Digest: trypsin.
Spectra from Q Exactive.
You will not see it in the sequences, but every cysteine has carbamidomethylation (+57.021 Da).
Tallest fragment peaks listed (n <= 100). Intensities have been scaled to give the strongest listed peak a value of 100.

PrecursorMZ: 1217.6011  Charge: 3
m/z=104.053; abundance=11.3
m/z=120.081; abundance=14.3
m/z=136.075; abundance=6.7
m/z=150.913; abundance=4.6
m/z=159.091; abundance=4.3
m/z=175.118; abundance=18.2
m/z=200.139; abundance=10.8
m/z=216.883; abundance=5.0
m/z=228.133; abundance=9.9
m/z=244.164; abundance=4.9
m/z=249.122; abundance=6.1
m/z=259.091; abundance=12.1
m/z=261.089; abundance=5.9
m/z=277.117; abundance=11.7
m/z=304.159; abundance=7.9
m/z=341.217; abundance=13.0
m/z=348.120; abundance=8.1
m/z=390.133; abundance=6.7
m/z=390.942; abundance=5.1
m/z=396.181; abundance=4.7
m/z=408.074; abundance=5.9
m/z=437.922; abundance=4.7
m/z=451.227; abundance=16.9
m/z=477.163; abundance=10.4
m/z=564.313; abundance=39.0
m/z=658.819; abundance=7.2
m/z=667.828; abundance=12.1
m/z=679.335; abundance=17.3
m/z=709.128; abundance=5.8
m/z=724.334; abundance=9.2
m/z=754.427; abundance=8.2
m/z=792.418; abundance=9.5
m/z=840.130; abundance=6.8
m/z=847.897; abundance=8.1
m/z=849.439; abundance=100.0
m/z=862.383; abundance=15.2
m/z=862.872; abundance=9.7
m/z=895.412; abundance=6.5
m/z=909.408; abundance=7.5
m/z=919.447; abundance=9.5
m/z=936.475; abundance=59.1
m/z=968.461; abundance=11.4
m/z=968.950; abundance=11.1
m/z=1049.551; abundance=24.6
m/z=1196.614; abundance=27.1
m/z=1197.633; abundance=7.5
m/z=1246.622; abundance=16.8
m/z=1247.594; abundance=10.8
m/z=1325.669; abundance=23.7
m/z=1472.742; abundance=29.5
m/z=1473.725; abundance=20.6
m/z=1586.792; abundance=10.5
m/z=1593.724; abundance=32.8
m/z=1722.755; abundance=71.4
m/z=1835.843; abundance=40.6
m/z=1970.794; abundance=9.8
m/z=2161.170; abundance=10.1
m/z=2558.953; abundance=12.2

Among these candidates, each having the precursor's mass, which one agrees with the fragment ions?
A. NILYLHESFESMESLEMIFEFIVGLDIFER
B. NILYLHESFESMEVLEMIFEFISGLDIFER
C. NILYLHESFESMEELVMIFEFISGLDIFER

Best fit: C
How many b and y ions does each candidate match? 12 for A, 17 for B and 19 for C.

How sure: very strong
Identified fragments: 175.12 -> y1 +R, 304.16 -> y2 +E, 451.23 -> y3 +F, 564.31 -> y4 +I, 679.34 -> y5 +D, 792.42 -> y6 +L, 849.44 -> y7 +G, 936.48 -> y8 +S, 1049.55 -> y9 +I, 1196.61 -> y10 +F, 1325.67 -> y11 +E, 1472.74 -> y12 +F, 228.13 -> b2 +NI, 341.22 -> b3 +L, 754.43 -> b6 +YLH, 1246.62 -> b10, 1593.72 -> b13 +SME, 1722.76 -> b14 +E, 1835.84 -> b15 +L, 919.45 -> y8-NH3, 658.82 -> b11-NH3 2+, 724.33 -> b12-NH3 2+, 909.41 -> b15-H2O 2+, 200.14 -> a2, 249.12 -> internal FE-CO, 259.09 -> internal EE, 261.09 -> internal ME, 277.12 -> internal FE, 348.12 -> internal ESM, 390.13 -> internal MEE, 477.16 -> internal ESME, 104.05 -> immonium M, 120.08 -> immonium F, 136.08 -> immonium Y